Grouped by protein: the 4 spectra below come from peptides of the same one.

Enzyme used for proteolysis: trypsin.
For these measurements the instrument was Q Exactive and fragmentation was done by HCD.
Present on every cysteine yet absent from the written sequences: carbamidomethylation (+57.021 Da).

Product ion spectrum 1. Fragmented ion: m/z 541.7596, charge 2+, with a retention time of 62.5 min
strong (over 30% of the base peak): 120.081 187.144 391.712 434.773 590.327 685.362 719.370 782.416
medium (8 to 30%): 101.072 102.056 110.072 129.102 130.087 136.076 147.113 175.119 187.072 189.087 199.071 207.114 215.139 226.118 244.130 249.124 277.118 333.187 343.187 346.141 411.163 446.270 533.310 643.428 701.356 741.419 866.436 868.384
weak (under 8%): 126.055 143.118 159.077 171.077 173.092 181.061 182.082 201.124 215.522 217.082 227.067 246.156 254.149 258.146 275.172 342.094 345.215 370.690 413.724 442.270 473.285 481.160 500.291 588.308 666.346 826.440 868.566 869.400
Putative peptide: ESFEGSISAR - very strong
Fragment assignments: 102.056 = a1 | 120.081 = immonium F | 175.119 = y1 | 189.087 = a2 | 199.071 = b2-H2O | 217.082 = b2 | 246.156 = y2 | 258.146 = y5-H2O++ | 333.187 = y3 | 346.141 = b3-H2O | 446.270 = y4 | 533.310 = y5 | 590.327 = y6 | 701.356 = y7-H2O | 719.370 = y7 | 866.436 = y8

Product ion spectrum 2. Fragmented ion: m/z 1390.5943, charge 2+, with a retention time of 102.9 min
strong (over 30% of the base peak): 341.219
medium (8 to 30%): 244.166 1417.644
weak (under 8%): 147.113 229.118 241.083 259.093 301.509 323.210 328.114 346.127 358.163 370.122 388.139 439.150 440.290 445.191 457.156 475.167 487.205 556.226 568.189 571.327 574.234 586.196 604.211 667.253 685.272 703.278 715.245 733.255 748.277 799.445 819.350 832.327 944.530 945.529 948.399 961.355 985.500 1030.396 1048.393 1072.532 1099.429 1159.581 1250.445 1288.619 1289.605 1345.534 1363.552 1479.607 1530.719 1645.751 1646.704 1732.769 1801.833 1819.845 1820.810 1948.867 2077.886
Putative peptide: VEESEEEESSDLEESSGEEVMVPPK - very strong
Fragment assignments: 147.113 = y1 | 229.118 = b2 | 241.083 = int. EE-H2O | 244.166 = y2 | 259.093 = int. EE | 323.210 = y3-H2O | 328.114 = int. EES-H2O | 341.219 = y3 | 346.127 = int. EES | 358.163 = b3 | 440.290 = y4 | 445.191 = b4 | 475.167 = int. EESE | 487.205 = int. DLEE | 556.226 = b5-H2O | 571.327 = y5 | 574.234 = b5 | 685.272 = b6-H2O | 703.278 = b6 | 799.445 = y7 | 832.327 = b7 | 961.355 = b8 | 985.500 = y9 | 1030.396 = b9-H2O | 1048.393 = b9 | 1072.532 = y10 | 1159.581 = y11 | 1250.445 = b11 | 1288.619 = y12 | 1345.534 = b12-H2O | 1363.552 = b12 | 1417.644 = y13 | 1530.719 = y14 | 1645.751 = y15 | 1732.769 = y16 | 1801.833 = y17-H2O | 1819.845 = y17 | 1948.867 = y18 | 2077.886 = y19

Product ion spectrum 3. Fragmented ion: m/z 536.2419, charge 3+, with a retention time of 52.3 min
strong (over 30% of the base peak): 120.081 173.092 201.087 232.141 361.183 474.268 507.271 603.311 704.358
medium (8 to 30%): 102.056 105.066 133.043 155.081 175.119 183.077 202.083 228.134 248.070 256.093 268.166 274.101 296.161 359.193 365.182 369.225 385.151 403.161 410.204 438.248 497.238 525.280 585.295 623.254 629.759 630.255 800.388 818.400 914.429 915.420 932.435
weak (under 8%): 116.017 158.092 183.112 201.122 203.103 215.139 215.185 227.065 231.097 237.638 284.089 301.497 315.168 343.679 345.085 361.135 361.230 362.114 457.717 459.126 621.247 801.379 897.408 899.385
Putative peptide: EALNSCNNTEIEGR - very strong
Fragment assignments: 102.056 = a1 | 133.043 = immonium C(cam) | 158.092 = y1-NH3 | 173.092 = a2 | 175.119 = y1 | 183.077 = b2-H2O | 201.087 = b2 | 202.083 = int. NS | 203.103 = int. TE-CO | 228.134 = int. LN | 231.097 = int. TE | 232.141 = y2 | 237.638 = y4++ | 248.070 = int. SC | 296.161 = b3-H2O | 315.168 = int. LNS | 343.679 = y6-H2O++ | 361.183 = y3 | 362.114 = int. NSC | 410.204 = b4-H2O | 457.717 = y8-H2O++ | 474.268 = y4 | 497.238 = b5-H2O | 585.295 = y5-H2O | 603.311 = y5 | 704.358 = y6 | 800.388 = y7-H2O | 801.379 = y7-NH3 | 818.400 = y7 | 914.429 = y8-H2O | 915.420 = y8-NH3 | 932.435 = y8

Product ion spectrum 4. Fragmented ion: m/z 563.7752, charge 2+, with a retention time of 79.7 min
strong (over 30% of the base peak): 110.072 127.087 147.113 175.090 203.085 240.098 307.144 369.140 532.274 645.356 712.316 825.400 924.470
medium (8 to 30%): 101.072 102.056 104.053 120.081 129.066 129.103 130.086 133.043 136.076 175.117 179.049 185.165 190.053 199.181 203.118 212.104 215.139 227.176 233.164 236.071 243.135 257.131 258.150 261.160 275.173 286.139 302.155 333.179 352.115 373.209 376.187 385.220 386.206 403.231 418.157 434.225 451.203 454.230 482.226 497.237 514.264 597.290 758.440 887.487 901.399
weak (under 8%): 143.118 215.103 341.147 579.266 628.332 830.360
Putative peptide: AMVIDYTGEK - very strong
Fragment assignments: 102.056 = immonium E | 104.053 = immonium M | 129.103 = y1-H2O | 130.086 = y1-NH3 | 136.076 = immonium Y | 147.113 = y1 | 175.090 = a2 | 203.085 = b2 | 302.155 = b3 | 333.179 = y3 | 434.225 = y4 | 454.230 = y8-NH3++ | 597.290 = y5 | 712.316 = y6 | 825.400 = y7 | 924.470 = y8

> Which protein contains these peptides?
Nucleolin (NCL, P15771, Gallus gallus).

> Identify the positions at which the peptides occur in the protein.
VEESEEEESSDLEESSGEEVMVPPK (24-48), AMVIDYTGEK (437-446), EALNSCNNTEIEGR (513-526), ESFEGSISAR (571-580).

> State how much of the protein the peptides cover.
9%, that is 59 of 694 residues.